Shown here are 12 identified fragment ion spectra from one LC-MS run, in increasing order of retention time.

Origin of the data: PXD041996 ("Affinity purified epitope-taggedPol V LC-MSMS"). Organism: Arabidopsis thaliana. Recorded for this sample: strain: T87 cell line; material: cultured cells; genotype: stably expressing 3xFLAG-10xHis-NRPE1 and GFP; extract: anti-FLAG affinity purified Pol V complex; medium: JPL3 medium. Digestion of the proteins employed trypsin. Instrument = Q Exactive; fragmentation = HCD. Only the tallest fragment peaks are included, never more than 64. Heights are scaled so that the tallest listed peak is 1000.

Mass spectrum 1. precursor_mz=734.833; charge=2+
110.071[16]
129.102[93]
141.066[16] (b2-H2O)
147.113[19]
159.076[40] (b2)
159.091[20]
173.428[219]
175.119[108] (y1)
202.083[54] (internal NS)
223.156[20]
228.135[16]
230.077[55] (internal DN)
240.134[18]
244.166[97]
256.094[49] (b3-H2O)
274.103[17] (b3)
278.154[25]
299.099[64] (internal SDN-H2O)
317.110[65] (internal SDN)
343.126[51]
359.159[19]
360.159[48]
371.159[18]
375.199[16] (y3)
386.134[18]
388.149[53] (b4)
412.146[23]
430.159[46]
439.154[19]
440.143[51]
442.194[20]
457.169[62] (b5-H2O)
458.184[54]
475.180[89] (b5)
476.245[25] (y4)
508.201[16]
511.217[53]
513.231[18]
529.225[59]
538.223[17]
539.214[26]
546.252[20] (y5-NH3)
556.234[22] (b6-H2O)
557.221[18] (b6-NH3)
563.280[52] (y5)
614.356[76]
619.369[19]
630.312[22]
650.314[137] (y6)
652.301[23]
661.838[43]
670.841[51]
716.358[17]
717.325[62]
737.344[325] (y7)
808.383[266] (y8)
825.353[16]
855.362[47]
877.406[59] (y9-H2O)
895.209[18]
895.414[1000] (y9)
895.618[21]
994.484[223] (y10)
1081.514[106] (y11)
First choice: ASDNSVSASSSTAER 0.99
PTMs: none; Monoisotopic mass: 1467.6437 Da; Intensity explained: 66%; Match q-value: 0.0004

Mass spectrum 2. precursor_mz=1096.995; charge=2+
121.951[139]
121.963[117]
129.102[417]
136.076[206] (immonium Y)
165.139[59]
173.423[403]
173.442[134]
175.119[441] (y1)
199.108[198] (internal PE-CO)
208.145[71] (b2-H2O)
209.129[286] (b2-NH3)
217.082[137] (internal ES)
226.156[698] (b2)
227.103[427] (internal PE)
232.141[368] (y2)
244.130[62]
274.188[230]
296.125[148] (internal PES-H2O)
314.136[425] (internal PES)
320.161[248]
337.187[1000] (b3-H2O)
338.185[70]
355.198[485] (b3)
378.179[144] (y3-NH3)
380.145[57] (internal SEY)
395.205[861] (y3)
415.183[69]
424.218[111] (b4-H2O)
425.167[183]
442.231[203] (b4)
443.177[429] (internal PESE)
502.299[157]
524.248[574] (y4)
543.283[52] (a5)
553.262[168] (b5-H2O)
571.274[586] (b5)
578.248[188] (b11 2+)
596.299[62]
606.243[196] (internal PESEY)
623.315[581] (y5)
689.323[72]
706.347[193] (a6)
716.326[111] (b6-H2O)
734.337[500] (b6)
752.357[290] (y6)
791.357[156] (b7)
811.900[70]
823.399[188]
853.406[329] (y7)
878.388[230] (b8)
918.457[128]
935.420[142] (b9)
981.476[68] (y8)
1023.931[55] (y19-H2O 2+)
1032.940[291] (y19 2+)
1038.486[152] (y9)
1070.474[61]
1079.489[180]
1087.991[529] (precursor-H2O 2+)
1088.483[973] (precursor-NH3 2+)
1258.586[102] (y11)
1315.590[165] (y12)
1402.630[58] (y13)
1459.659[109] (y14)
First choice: KPESEYGSGYGGQTEVEYGR 0.99
PTMs: none; Monoisotopic mass: 2191.9658 Da; Intensity explained: 82%; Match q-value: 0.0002; Source protein: Uncharacterized protein At5g39570 (At5g39570, Q9FKA5); Residues: 119-138; Taxon: Arabidopsis thaliana

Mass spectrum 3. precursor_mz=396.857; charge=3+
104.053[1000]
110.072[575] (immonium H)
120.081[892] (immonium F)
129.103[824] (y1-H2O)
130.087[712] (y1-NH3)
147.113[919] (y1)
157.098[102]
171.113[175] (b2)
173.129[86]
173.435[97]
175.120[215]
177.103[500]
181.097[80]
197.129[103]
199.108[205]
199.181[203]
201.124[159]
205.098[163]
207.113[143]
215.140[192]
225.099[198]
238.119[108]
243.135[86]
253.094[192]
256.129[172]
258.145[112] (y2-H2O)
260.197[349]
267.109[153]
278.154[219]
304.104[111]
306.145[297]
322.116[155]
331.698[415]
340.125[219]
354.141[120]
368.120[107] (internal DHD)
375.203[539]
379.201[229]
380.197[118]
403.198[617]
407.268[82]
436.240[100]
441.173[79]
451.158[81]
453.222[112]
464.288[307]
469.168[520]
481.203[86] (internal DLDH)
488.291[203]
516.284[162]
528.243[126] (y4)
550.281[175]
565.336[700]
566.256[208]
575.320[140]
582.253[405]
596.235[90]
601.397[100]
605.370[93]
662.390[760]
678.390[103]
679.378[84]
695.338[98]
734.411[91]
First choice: IGFDLDHDEK 0.90
PTMs: none; Monoisotopic mass: 1187.5459 Da; Intensity explained: 27%; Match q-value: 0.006

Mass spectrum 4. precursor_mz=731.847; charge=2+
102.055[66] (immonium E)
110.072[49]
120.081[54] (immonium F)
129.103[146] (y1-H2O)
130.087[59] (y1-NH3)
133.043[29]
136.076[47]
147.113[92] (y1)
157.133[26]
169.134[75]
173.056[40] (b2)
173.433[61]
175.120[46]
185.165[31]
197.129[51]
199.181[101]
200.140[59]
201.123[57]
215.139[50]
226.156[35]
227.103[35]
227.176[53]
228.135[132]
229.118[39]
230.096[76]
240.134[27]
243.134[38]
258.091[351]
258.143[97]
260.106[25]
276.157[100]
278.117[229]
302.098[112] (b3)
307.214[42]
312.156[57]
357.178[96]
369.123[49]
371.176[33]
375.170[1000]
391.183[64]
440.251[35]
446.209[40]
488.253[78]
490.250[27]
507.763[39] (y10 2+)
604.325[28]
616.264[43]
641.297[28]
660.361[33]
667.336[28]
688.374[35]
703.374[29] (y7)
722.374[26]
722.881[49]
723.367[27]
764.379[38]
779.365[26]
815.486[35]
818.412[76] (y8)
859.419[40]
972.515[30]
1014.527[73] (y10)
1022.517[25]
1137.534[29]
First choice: DGEFPVDGNGTQVK 0.90
PTMs: none; Monoisotopic mass: 1461.6736 Da; Intensity explained: 17%; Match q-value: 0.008

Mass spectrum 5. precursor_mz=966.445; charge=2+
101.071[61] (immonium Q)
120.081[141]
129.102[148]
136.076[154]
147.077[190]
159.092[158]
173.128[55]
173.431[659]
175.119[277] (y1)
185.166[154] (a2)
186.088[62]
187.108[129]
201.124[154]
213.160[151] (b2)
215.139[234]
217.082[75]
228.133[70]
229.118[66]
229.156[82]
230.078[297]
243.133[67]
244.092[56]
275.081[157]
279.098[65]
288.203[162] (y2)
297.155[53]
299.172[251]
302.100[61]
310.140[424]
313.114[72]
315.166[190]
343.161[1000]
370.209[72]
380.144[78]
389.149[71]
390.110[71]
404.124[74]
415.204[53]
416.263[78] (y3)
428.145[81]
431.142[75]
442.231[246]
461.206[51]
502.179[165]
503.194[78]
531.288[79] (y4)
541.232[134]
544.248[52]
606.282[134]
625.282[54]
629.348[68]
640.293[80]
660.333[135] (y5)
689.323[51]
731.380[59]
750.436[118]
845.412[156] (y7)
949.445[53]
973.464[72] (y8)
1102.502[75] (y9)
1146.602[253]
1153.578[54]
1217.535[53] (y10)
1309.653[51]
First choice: VLNC(+57.02)EVDEQNAEDQLR 0.99
PTMs: carbamidomethylation on C4; Monoisotopic mass: 1930.8691 Da; Intensity explained: 17%; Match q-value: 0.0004

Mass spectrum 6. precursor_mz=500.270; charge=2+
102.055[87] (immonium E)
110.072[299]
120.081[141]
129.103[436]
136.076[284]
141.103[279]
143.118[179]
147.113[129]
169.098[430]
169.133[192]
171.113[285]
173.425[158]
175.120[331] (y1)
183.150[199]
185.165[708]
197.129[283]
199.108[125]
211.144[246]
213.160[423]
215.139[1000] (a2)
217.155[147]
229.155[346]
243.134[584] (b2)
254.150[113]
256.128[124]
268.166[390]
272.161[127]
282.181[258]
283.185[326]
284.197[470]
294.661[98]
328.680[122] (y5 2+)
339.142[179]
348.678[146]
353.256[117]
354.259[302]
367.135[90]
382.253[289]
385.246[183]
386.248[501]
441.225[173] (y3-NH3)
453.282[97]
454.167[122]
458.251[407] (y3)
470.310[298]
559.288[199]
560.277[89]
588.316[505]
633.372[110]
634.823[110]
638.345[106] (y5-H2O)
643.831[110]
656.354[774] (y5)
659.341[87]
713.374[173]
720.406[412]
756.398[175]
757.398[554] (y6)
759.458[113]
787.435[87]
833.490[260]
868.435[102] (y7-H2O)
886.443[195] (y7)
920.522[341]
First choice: IETPTPWR 0.99
PTMs: none; Monoisotopic mass: 998.5185 Da; Intensity explained: 27%; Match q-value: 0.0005

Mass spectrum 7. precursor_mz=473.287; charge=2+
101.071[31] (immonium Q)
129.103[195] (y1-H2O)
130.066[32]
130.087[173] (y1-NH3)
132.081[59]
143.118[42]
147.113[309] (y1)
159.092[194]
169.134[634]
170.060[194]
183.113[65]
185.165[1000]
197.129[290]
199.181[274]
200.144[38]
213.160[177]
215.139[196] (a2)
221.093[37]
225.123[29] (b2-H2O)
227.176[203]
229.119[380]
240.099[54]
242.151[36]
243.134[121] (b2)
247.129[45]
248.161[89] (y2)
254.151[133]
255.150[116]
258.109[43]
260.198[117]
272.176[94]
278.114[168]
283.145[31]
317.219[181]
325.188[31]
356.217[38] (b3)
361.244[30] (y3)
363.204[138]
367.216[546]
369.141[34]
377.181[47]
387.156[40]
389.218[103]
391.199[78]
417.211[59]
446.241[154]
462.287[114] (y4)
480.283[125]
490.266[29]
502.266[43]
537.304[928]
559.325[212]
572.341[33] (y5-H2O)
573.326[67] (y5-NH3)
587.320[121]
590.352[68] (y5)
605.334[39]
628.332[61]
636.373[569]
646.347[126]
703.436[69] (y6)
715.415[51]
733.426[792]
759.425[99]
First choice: ELLQTLTK 0.90
PTMs: none; Monoisotopic mass: 944.5542 Da; Intensity explained: 15%; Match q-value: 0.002

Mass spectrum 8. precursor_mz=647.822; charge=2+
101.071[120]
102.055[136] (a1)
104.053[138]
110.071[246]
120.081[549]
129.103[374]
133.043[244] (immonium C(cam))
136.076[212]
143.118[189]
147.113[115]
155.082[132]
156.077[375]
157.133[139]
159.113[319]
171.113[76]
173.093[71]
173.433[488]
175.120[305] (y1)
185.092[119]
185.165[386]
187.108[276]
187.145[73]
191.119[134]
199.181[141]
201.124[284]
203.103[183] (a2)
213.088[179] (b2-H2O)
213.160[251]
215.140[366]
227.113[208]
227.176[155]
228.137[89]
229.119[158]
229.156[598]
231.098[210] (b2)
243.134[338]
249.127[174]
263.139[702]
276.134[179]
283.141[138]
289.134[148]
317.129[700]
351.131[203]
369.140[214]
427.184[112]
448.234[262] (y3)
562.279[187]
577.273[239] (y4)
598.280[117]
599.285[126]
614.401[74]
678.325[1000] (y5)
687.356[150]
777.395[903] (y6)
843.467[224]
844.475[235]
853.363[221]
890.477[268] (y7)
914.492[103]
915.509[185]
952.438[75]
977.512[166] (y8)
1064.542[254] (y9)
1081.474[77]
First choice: ETSSLVTELC(+57.02)R 0.99
PTMs: carbamidomethylation on C10; Monoisotopic mass: 1293.6235 Da; Intensity explained: 28%; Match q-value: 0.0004

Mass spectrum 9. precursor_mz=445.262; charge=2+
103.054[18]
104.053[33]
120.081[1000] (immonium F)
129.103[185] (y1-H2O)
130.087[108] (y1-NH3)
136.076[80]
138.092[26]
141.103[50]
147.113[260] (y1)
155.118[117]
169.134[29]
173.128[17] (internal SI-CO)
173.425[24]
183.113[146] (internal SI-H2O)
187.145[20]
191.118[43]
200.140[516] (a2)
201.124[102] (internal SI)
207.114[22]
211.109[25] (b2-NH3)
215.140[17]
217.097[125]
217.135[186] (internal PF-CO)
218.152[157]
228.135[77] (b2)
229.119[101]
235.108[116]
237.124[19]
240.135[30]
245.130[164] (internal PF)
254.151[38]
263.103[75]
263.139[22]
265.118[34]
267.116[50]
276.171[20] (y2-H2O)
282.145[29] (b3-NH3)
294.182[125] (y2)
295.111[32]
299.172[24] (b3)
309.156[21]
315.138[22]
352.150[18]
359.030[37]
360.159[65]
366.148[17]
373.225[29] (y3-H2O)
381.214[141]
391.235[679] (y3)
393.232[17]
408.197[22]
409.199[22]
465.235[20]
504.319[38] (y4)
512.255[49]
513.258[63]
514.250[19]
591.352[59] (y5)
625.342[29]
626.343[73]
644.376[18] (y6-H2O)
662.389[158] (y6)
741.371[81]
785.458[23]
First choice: NLASIPFK 0.99
PTMs: none; Monoisotopic mass: 888.5069 Da; Intensity explained: 66%; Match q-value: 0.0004

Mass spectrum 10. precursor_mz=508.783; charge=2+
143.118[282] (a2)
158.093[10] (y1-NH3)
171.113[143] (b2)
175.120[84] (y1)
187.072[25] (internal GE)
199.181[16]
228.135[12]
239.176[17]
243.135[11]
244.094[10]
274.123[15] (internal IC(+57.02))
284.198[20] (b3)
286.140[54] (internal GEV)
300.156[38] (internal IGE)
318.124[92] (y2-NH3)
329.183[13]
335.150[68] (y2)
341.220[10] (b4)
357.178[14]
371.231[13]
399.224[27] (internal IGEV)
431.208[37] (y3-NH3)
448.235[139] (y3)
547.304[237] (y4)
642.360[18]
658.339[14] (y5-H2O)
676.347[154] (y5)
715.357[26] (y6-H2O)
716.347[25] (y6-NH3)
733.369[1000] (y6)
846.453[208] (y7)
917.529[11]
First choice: GLIGEVIC(+57.02)R 0.99
PTMs: carbamidomethylation on C8; Monoisotopic mass: 1015.5485 Da; Intensity explained: 95%; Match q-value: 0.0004; Source protein: Nucleoside diphosphate kinase 1 (NDK1, P39207); Residues: 16-24; Taxon: Arabidopsis thaliana

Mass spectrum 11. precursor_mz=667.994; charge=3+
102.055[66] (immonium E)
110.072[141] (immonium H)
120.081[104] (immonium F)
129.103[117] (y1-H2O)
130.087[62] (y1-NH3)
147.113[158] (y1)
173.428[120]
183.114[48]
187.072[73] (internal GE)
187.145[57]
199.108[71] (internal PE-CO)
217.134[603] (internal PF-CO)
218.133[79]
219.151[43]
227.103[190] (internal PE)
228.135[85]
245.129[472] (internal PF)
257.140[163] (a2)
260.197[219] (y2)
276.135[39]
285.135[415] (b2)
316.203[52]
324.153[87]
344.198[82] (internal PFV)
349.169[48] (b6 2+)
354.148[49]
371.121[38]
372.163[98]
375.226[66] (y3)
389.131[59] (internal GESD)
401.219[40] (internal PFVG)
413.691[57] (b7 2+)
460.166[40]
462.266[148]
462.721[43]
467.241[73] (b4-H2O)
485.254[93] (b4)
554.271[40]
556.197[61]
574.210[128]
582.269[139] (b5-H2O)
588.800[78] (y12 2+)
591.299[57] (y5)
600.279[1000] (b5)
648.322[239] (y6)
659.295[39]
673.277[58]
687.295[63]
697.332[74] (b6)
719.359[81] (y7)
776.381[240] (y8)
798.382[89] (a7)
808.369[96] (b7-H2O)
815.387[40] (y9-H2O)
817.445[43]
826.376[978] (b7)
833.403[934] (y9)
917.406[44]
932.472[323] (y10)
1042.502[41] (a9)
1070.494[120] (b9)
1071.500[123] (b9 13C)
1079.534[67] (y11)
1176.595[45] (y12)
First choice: HFSLDPEPFVGGAGESDIK 0.99
PTMs: none; Monoisotopic mass: 2000.9480 Da; Intensity explained: 84%; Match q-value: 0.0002

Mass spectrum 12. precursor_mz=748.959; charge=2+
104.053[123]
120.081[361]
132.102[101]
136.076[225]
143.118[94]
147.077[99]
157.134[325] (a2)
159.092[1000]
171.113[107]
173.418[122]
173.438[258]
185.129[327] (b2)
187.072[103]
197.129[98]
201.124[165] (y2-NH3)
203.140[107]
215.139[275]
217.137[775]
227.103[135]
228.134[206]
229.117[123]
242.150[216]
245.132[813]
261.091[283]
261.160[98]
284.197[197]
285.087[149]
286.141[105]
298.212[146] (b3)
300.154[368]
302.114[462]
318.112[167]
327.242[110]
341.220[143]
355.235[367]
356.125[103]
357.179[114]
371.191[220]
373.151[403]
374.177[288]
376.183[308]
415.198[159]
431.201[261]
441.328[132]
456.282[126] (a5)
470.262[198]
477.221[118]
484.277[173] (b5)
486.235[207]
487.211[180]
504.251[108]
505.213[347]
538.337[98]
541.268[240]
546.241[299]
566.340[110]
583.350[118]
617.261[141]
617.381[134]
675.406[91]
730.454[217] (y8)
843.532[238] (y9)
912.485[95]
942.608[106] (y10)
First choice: AILADAVILATGAVAK 0.90
PTMs: none; Monoisotopic mass: 1495.8974 Da; Intensity explained: 13%; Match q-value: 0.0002